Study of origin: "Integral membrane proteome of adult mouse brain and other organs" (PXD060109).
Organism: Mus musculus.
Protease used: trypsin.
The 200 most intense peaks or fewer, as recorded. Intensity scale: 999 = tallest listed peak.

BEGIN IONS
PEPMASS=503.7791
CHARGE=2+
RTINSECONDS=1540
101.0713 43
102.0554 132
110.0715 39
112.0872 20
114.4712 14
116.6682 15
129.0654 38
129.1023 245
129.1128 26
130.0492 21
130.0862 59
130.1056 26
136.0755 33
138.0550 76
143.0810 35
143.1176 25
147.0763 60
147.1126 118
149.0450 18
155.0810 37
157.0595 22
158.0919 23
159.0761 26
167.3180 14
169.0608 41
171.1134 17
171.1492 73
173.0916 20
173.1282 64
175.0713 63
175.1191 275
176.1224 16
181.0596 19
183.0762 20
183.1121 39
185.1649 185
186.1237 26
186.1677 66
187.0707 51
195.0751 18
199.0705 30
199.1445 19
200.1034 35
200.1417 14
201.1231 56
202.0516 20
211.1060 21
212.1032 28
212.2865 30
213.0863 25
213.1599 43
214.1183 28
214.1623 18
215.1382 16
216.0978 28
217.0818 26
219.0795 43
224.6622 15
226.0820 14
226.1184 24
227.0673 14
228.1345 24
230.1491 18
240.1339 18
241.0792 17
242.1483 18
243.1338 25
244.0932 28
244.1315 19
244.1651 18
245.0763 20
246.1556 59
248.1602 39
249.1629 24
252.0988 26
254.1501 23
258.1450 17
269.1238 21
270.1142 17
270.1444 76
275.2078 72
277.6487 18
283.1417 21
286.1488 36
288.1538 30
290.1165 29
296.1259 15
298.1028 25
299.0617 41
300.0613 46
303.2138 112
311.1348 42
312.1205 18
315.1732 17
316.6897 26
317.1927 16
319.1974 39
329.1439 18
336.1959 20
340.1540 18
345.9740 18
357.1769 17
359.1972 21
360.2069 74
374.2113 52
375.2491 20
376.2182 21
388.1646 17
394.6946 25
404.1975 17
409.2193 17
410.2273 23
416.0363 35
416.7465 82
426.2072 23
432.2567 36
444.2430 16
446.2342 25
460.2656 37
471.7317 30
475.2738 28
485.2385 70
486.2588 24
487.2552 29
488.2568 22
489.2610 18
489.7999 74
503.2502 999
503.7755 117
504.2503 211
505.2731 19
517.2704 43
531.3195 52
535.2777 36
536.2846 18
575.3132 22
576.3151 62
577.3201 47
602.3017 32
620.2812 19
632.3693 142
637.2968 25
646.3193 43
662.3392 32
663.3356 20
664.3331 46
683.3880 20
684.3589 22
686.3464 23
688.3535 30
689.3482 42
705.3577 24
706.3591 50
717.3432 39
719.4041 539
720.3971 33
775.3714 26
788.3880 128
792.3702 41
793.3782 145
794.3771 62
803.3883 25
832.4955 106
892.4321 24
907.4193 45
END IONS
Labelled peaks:
ion	m/z
y(1)	175.1191
y(2)	303.2138
y(3)	432.2567
y(4)	531.3195
y(5)	632.3693
y(5)++	316.6897
y(6)	719.4041
y(6)++	360.2069
y(7)	832.4955
y(7)++	416.7465
y(8)++	460.2656
b(2)	175.0713
b(3)	288.1538
b(6)	575.3132
y(1)-NH3	158.0919
b(2)-H2O	157.0595
b(3)-H2O	270.1444
b(4)-H2O	357.1769
b(7)-H2O	686.3464
a(2)	147.0763
E immonium	102.0554
R-NH3 immonium	112.0872
R immonium	129.1128
y(1) M+1	176.1224
y(5)++ M+1	317.1927
Leading candidate: SSISTVEKR
Confidence in the match: confident
Other possibilities: none found
Modified residues: none | Chemical formula: C41H75N13O16 | Monoisotopic mass: 1005.5455 Da | Cleavages seen: 8 of 8 | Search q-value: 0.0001 | Protein match: Solute carrier organic anion transporter family member 2B1 (Slco2b1, Q8BXB6) | Position in protein: 63-71 | Taxon: Mus musculus | Residues the ladder does not order: none